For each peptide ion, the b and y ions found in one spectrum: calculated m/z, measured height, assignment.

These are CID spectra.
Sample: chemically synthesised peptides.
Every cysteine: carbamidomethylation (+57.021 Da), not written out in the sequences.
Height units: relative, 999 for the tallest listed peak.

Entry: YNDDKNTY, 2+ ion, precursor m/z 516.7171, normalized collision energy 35
182.081 230 y1
278.114 310 b2
283.129 80 y2
375.656 20 b6^2
393.140 90 b3
397.172 10 y3
426.180 150 b7^2
435.185 20 y7^2
508.167 999 b4
525.267 50 y4
636.262 30 b5
640.294 130 y5
750.305 80 b6
755.321 629 y6
851.353 460 b7
869.364 120 y7

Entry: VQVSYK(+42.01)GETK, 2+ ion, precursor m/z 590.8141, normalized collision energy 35
228.134 370 b2
248.160 30 y2
327.203 140 b3
414.235 30 b4
427.716 30 y7^2
434.225 120 y4
467.237 10 b8^2
477.251 30 y8^2
517.761 30 b9^2
541.280 50 y9^2
577.298 20 b5
604.330 80 y5
747.404 70 b6
767.393 110 y6
804.425 20 b7
854.425 569 y7
933.468 60 b8
953.494 999 y8
1034.515 50 b9

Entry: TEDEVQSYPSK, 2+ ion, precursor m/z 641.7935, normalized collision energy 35
231.098 276 b2
331.198 448 y3
346.124 103 b3
355.179 207 y6^2
469.235 138 y8^2
475.167 207 b4
494.261 379 y4
526.748 172 y9^2
574.235 310 b5
581.293 379 y5
591.270 103 y10^2
702.294 138 b6
709.352 551 y6
789.326 138 b7
808.420 207 y7
937.463 241 y8
952.389 310 b8
1052.490 999 y9

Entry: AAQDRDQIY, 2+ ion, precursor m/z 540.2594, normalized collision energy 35
182.081 230 y1
271.140 20 b3
295.165 180 y2
329.151 10 b6^2
386.167 100 b4
393.180 170 b7^2
405.193 60 y6^2
423.224 20 y3
449.723 999 b8^2
469.222 240 y7^2
504.741 30 y8^2
657.295 60 b6
694.352 30 y5
785.354 490 b7
809.379 70 y6
898.438 679 b8
937.437 30 y7

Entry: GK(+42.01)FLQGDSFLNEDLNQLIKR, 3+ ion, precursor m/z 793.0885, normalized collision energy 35
228.134 30 b2
375.203 170 b3
488.287 70 b4
616.345 60 b5
621.844 20 y10^2
673.367 10 b6
678.386 10 y11^2
852.949 70 y14^2
881.460 599 y15^2
945.489 460 y16^2
1002.031 579 y17^2
1075.566 999 y18^2

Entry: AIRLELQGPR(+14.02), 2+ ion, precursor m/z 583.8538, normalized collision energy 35
185.128 60 b2
189.135 100 y1
286.187 110 y2
292.679 10 y5^2
341.230 999 b3
343.209 280 y3
357.201 20 y6^2
412.753 40 b7^2
413.743 40 y7^2
441.264 20 b8^2
454.314 849 b4
471.267 210 y4
489.790 40 b9^2
491.793 200 y8^2
548.335 230 y9^2
696.440 230 b6
713.394 559 y6
824.499 559 b7
826.478 889 y7
881.520 430 b8
978.573 240 b9

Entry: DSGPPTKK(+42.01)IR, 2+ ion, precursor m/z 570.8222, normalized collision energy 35
175.119 20 y1
288.203 20 y2
357.140 10 b4
392.756 70 y6^2
441.282 490 y7^2
458.309 70 y3
469.793 360 y8^2
513.309 999 y9^2
586.404 50 y4
687.451 60 y5
784.504 250 y6
853.441 10 b8
881.557 40 y7
938.578 20 y8
966.525 40 b9

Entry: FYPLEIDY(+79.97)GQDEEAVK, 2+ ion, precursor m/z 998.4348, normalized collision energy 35
446.261 10 y4
575.304 20 y5
650.318 40 b5
690.330 20 y6
738.301 10 y12^2
763.403 50 b6
794.843 10 y13^2
818.389 10 y7
843.369 999 y14^2
875.411 100 y8
878.429 20 b7
924.901 30 y15^2
1118.440 80 y9
1121.459 40 b8
1233.467 140 y10
1306.539 20 b10
1346.551 120 y11
1421.566 10 b11
1475.594 40 y12
1588.678 10 y13
1679.651 10 b13
1685.731 20 y14
1849.757 20 b15

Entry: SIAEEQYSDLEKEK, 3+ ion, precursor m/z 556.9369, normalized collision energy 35
201.123 40 b2
634.804 20 y10^2
699.325 50 y11^2
734.844 999 y12^2

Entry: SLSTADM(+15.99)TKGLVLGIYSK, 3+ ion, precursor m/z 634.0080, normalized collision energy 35
201.123 50 b2
288.155 20 b3
390.237 30 y7^2
397.208 20 y3
460.240 20 b5
476.226 20 b9^2
504.737 40 b10^2
510.292 60 y4
539.337 30 y10^2
561.279 200 b11^2
567.314 350 y5
575.267 30 b6
589.861 30 y11^2
610.813 260 b12^2
663.378 20 y12^2
667.355 210 b13^2
680.398 220 y6
695.866 30 b14^2
720.892 90 y13^2
722.303 30 b7
752.408 40 b15^2
756.411 80 y14^2
779.466 110 y7
806.934 70 y15^2
823.350 30 b8
833.940 20 b16^2
850.450 999 y16^2
877.456 30 b17^2
892.550 10 y8
906.992 10 y17^2
949.572 30 y9
951.445 10 b9
1008.467 20 b10
1121.551 40 b11